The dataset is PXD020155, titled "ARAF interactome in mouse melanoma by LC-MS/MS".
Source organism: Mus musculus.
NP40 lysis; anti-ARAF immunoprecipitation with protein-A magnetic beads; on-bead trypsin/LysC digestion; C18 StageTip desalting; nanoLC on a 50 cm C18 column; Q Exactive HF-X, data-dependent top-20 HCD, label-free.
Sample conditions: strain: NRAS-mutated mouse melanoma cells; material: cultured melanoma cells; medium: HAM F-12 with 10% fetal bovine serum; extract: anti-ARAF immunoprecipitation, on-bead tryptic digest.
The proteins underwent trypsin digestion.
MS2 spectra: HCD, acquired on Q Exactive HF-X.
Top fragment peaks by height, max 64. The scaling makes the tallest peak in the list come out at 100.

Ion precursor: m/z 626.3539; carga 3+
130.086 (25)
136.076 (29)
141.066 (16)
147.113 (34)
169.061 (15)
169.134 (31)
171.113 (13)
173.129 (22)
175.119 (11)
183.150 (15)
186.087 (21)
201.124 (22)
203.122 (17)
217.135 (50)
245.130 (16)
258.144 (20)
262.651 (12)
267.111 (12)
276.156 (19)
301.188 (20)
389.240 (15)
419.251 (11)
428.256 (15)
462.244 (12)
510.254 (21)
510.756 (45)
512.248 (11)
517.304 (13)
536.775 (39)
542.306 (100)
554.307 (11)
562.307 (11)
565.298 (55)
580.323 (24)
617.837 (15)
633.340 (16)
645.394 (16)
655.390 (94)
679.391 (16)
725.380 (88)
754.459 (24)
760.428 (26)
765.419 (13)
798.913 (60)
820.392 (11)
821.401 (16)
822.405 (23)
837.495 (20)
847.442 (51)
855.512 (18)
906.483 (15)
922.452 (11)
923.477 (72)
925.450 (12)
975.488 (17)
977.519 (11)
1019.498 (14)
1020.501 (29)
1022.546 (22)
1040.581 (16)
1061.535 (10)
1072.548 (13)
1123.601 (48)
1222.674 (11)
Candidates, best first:
- RAVSQIVTVYDKLQEK: 0.98
Modifications: none | Formula: C83H141N23O26 | Share of listed intensity explained: 44% | Bond coverage: 10 of 15 | Protein: E3 ubiquitin-protein ligase BRE1A (Rnf20, Q5DTM8) | Taxon: Mus musculus | Measured neutral mass: 1876.040 Da
Peaks accounted for: y1-NH3 130.086 | imm(Y) 136.076 | y1 147.113 | internal AV 171.113 | internal VT-CO 173.129 | internal VT 201.124 | y2-H2O 258.144 | b5-H2O++ 262.651 | y2 276.156 | b8-H2O++ 419.251 | b8++ 428.256 | y7++ 462.244 | y4 517.304 | b5 542.306 | y9++ 562.307 | y5 645.394 | b6 655.390 | b7 754.459 | y6 760.428 | b8-H2O 837.495 | b8 855.512 | y7 923.477 | y8 1022.546 | y9 1123.601 | y10 1222.674